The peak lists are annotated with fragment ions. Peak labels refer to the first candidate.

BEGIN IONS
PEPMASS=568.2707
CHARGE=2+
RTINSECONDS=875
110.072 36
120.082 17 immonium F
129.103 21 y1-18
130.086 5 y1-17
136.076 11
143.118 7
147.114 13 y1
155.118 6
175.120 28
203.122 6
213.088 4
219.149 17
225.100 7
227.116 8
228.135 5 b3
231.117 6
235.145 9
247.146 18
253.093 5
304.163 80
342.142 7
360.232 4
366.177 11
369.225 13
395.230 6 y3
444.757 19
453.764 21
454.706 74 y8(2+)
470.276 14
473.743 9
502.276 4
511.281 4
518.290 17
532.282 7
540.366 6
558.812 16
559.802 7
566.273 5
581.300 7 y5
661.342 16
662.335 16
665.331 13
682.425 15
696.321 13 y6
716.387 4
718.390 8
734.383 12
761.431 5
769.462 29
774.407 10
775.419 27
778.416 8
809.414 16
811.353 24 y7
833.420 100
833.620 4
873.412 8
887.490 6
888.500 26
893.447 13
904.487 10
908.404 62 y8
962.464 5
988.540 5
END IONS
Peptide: AGVPDDGEFTK, 99%
PTMs: none
Elemental formula: C49H74N12O19
Monoisotopic mass: 1134.5193 Da
Explained intensity: 24%
Cleavages seen: 6 of 10
Protein's organism: Acididesulfobacillus acetoxydans
Measured neutral mass: 1134.527 Da
Order taken from the database: A1-V3, G7-E8, F9-T10
Probably co-isolated: SRDIVFDER (2+), giving y1 175.120, y2 304.163, y5 665.331, b6 718.390, y6 778.416, b7 833.420, y7 893.447, b8 962.464

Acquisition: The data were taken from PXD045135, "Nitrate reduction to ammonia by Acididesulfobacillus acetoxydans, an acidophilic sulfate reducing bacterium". This sample is of Acididesulfobacillus acetoxydans origin. Sample details: strain: DSM 29876; material: cells; medium: anoxic basal medium with glycerol and yeast extract; time: mid-exponential phase; treatment: nitrate as electron acceptor (20 mM nitrate). The digestion used trypsin. Acquisition details: instrument Orbitrap Exploris 480, fragmentation HCD.